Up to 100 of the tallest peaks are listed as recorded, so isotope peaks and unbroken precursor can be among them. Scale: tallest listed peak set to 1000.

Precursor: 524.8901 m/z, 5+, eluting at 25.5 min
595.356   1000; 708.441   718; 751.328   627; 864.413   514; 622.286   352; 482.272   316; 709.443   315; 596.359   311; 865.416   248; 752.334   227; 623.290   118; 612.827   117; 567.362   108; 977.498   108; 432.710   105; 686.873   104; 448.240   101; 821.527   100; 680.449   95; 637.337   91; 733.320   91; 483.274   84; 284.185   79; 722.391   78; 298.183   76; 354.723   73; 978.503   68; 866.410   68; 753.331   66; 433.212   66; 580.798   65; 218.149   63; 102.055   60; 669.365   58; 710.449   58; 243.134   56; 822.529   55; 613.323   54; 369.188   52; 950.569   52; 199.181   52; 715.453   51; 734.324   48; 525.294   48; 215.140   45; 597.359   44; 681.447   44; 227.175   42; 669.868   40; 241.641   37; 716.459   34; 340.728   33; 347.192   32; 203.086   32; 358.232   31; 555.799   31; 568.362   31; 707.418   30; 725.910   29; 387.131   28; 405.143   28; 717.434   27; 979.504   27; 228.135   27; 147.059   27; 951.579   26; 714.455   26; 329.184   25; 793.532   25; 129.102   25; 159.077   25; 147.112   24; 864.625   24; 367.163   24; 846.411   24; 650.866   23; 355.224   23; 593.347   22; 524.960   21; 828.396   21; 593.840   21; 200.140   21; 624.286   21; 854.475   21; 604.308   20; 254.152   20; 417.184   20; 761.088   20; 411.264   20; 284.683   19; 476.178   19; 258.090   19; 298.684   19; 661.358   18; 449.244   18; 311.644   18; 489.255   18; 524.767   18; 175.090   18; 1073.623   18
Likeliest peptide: VSGPSGSRDLTIIINGQAHSVKVER
Posterior probability: 90%
PTMs: none; Elemental formula: C111H190N36O37; Intensity explained: 6%; Bond coverage: 7 of 24; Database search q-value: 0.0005; Species: Akkermansia muciniphila; Neutral mass: 2619.414 Da
Annotation: 717.434 -> y6; 854.475 -> y7; 555.799 -> y10 2+; 612.827 -> y11 2+; 669.365 -> y12 2+; 725.910 -> y13 2+; 593.347 -> y16 3+; 604.308 -> y11-NH3 2+; 102.055 -> imm E; 613.323 -> y11 2+ M+1; 669.868 -> y12 2+ M+1

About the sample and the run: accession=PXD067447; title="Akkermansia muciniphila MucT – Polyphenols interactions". Organism: Akkermansia muciniphila ATCC BAA-835. Recorded for this sample: strain: MucT (ATCC BAA-835); material: cells; medium: basal medium; treatment: vehicle control; time: 21 h. Peptides were produced with trypsin as the protease. Data were collected with HCD fragmentation on Orbitrap Exploris 480.